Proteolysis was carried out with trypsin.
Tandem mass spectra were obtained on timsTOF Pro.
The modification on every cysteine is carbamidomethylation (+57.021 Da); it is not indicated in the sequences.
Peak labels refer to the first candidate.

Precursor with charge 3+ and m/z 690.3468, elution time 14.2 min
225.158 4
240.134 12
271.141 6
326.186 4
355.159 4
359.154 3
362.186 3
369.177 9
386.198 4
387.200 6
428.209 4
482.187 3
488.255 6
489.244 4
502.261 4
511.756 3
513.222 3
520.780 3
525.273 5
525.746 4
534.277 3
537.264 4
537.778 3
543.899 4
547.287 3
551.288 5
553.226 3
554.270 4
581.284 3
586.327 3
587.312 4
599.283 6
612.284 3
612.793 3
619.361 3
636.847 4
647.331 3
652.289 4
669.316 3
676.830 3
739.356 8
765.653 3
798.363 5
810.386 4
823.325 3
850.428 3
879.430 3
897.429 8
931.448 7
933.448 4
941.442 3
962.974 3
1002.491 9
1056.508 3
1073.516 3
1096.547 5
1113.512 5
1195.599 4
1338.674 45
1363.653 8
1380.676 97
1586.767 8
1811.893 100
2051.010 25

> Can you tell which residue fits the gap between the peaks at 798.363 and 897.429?
Taking the difference yields 99.066, in agreement with valine (V), residue mass 99.068.

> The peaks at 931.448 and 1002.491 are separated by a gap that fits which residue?
The difference is 71.043, which corresponds to alanine (A), residue mass 71.037.

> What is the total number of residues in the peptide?
The peptide has 21 residues.

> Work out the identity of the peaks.
y10	931.45
y11	1002.49
y12	1073.52
y12(2+)	537.26
y17	1586.77
y19	1811.89
y20(3+)	647.33
b5	612.28
b6	669.32
b7	798.36
b8	897.43
b10(2+)	534.28
b12	1195.60
b19(2+)	933.45
y4-H2O	386.20
y12-NH3	1056.51
b2-H2O	240.13
b6-NH3	652.29
b8-H2O	879.43
b10-H2O(2+)	525.27
b10-NH3(2+)	525.75
internal-AAGA	271.14
internal-PQE	355.16

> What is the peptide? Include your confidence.
EKPQEGEVVAAGAGARDEAGK, firm, 99%